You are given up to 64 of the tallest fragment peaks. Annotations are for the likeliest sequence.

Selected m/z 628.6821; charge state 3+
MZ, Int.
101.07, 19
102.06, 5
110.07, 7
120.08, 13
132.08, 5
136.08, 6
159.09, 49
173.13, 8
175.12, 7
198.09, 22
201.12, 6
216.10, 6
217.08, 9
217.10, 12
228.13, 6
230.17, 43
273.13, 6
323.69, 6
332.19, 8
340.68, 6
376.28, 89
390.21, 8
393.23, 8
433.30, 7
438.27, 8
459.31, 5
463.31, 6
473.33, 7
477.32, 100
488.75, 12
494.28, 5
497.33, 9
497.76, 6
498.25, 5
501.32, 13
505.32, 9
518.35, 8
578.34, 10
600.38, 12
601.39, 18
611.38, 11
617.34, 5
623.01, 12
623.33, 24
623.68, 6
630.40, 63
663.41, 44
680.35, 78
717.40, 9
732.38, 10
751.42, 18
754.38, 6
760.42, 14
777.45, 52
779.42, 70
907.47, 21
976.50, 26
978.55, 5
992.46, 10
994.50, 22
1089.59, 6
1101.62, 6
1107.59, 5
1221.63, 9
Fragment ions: 477.32 y2, 376.28 y1, 680.35 b4, 779.42 b5, 777.45 y4, 159.09 Imm-W, 663.41 y3, 230.17 tag ion, 976.50 b7-H2O, 623.33 b3, 994.50 b7, 198.09 QS-H2O internal, 907.47 b6, 101.07 Imm-Q, 751.42 a5, 760.42 y4-NH3, 623.01 prec-NH3(3+), 1221.63 b9, 393.23 b1, 173.13 SL-CO internal, 136.08 Imm-Y, 216.10 QS internal, 323.69 y3-NH3(2+), 1089.59 b8-H2O, 201.12 SL internal, 228.13 VQ internal, 494.28 b2, 1107.59 b8, 459.31 y2-H2O, 102.06 Imm-E
Interpretation: [TMT6plex]-YTEGVQSLNWTK[TMT6plex] (confidence 99%)
Modified residues: a TMT 6/10/11-plex tag on the N-terminus and a TMT 6/10/11-plex tag on K12
Explained intensity: 69%
Bond coverage: 11 of 11
Protein's organism: Rattus norvegicus
Residues whose order the peaks leave open: none

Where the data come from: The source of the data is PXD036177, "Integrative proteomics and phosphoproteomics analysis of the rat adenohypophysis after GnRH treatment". Origin (species): Rattus norvegicus. The sample: material: adenohypophysis; multiplexed conditions: negative control and GnRH (gonadorelin) treated. The proteins underwent trypsin digestion. MS instrument: Q Exactive HF | fragmentation: HCD.